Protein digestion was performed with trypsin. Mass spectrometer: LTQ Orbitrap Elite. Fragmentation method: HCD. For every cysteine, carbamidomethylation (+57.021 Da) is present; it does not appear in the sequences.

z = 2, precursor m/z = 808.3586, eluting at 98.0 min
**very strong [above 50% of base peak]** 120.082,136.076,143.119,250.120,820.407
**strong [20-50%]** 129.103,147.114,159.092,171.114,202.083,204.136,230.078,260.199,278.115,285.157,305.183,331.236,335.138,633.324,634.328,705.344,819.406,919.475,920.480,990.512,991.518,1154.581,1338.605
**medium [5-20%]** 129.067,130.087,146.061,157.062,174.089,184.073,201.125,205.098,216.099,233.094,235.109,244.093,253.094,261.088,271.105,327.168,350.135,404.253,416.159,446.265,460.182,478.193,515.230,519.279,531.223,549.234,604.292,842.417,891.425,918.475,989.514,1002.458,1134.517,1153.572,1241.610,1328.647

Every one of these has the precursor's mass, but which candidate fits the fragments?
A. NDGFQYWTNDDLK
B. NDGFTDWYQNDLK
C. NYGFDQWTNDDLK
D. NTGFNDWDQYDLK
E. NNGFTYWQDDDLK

The answer is C.

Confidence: 99%
Marked peaks:
120.082	imm F
129.103	y1-H2O
130.087	y1-NH3
136.076	imm Y
147.114	y1
159.092	imm W
250.120	a2
260.199	y2
261.088	b2-NH3
278.115	b2
335.138	b3
531.223	internal DQWT
604.292	y5
705.344	y6
891.425	y7
1002.458	y8-NH3
1134.517	y9
1338.605	y11